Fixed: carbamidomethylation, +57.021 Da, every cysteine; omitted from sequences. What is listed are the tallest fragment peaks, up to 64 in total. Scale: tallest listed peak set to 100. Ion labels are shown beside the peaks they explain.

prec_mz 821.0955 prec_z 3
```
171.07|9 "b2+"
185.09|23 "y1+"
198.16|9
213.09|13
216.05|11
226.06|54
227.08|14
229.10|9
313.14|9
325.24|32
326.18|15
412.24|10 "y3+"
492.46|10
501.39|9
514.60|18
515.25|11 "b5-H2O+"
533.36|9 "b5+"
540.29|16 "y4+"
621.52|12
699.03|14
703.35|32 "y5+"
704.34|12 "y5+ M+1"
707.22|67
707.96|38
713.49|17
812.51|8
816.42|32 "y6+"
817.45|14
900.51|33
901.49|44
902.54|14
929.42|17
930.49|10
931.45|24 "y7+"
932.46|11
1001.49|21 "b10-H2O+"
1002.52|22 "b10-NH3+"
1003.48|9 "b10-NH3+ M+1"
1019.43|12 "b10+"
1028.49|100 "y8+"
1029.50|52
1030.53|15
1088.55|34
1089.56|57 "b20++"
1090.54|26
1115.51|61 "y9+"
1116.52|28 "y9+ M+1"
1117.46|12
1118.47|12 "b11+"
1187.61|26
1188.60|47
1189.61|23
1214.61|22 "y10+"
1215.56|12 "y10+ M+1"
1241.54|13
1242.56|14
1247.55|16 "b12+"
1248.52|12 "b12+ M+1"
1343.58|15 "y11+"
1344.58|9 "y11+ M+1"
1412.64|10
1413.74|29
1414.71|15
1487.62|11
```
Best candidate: AVK[+8.0142]PEPTNSSVEVSPDIYQQVR[+10.0083]
Match confidence: 0.99
Mods: a heavy SILAC label on K3 and a heavy SILAC label on R22; Elemental formula: C94[13C]12H171N23[15N]6O37; Mass error: +1.3 ppm; Share of listed intensity explained: 41%; Source protein: DNA-binding protein SATB2 (SATB2, Q9UPW6); Location: 348-369

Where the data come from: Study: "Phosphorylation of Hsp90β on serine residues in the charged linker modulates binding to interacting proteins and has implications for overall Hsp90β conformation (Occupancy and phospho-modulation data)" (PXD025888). Sampled organism(s): Homo sapiens. Spectra from Orbitrap Fusion. Expect fragment mass errors of up to 0.5 m/z.